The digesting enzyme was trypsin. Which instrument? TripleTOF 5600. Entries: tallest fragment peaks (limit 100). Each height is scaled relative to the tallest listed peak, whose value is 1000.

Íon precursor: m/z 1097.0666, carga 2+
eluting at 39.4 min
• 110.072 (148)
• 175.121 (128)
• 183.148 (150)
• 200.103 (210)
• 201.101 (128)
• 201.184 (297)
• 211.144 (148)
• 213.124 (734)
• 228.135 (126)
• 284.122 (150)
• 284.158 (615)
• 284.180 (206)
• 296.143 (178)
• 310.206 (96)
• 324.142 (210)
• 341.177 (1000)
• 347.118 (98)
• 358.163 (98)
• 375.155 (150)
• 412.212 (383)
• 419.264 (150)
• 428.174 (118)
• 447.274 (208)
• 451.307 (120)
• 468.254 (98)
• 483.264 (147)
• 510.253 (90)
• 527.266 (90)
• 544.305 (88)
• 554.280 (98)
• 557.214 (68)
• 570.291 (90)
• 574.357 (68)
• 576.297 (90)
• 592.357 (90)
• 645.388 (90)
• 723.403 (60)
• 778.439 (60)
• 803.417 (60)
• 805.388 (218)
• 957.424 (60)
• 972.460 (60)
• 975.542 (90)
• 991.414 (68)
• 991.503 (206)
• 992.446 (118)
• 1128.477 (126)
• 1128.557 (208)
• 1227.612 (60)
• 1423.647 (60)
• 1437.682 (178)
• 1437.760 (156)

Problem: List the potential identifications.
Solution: (ac)-AVAGAASGEPLVHWC(cam)TQQLR (near certain, 99%)

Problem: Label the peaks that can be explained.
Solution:
* 110.07 = Imm-H
* 175.12 = y1
* 200.10 = int AGA
* 211.14 = int PL
* 213.12 = b2
* 228.14 = int VAG
* 284.16 = b3
* 341.18 = b4
* 347.12 = int WC(cam)
* 412.21 = b5
* 447.27 = int PLVH
* 483.26 = b6
* 570.29 = b7
* 803.42 = y13-H2O^2
* 805.39 = y6
* 1128.56 = y8
* 1227.61 = y9
* 1437.76 = y11